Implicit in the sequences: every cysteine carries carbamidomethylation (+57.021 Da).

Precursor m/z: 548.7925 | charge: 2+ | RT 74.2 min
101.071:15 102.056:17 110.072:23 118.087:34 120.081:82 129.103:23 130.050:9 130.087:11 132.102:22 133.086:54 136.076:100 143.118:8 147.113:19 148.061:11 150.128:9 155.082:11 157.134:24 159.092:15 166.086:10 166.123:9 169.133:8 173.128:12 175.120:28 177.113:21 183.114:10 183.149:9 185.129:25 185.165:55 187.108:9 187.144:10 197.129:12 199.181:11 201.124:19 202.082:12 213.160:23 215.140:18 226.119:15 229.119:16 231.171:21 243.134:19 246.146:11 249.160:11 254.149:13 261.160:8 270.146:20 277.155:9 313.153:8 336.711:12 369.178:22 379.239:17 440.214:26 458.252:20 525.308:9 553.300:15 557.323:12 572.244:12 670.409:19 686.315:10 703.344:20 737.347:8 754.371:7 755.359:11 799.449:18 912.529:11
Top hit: NPQSYLYLV [65%]
Peaks accounted for: 101.071 is imm(Q); 118.087 is y1; 136.076 is imm(Y); 213.160 is y2-H2O; 231.171 is y2; 572.244 is b5-H2O; 686.315 is b6-NH3; 703.344 is b6

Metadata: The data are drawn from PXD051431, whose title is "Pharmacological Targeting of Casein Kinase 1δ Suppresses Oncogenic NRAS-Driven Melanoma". The biological source of the sample is Homo sapiens. The sample: strain: SK-MEL-103; material: cells; treatment: bait: FLAG-S-NRAS Q61R; extract: tandem affinity purification (anti-FLAG then S-protein). Peptides were generated by digestion with trypsin. Acquisition details: instrument Q Exactive, fragmentation HCD.